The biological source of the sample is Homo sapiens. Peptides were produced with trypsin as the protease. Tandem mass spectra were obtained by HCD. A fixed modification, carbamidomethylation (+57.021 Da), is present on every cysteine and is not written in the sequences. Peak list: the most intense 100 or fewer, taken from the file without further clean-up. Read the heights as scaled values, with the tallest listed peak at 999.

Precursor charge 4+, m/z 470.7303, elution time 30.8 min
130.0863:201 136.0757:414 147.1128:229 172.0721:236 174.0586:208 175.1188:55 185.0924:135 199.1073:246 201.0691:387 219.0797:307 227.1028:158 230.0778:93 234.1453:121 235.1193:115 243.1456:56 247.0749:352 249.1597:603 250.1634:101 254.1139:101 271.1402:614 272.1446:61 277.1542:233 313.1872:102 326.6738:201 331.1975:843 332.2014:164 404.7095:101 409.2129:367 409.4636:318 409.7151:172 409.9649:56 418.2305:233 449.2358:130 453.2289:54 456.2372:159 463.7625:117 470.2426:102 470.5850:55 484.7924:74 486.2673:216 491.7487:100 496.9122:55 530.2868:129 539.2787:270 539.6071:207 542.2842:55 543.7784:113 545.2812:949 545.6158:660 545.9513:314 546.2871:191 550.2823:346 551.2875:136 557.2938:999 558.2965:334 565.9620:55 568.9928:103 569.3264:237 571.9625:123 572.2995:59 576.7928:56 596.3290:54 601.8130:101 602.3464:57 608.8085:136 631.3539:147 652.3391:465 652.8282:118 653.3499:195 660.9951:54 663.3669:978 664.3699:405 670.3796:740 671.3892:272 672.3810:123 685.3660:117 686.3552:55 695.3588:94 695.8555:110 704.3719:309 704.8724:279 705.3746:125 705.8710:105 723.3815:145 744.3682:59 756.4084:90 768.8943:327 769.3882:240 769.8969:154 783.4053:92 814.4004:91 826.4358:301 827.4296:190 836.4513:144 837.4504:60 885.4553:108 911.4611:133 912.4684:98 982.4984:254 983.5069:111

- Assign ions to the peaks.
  [(130.09, "y1-NH3"), (147.11, "y1"), (219.08, "a2"), (234.15, "y2"), (247.07, "b2"), (313.19, "y3-H2O"), (326.67, "y6²⁺"), (331.20, "y3"), (332.20, "y3 isotope"), (409.21, "y15⁴⁺"), (409.46, "y15⁴⁺ isotope"), (409.72, "y15⁴⁺ 2nd isotope"), (409.96, "y15⁴⁺ 3rd isotope"), (418.23, "y4"), (545.28, "y15³⁺"), (545.62, "y15³⁺ isotope"), (545.95, "y15³⁺ 2nd isotope"), (546.29, "y15³⁺ 3rd isotope"), (596.33, "y11²⁺"), (652.34, "y6"), (695.36, "y13-H2O²⁺"), (695.86, "y13-NH3²⁺"), (704.37, "y13²⁺"), (704.87, "y13²⁺ isotope"), (705.37, "y13²⁺ 2nd isotope"), (705.87, "y13²⁺ 3rd isotope"), (723.38, "y7"), (768.89, "y14²⁺")]

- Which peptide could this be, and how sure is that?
  MDPESERALQAPHSPSK
P(correct): 0.99
Probable second peptide in the scan: LYLTTNSK/2 at m/z 470.26, with b2 277.15, y4 449.24, y5 550.28, y6 663.37, y7 826.44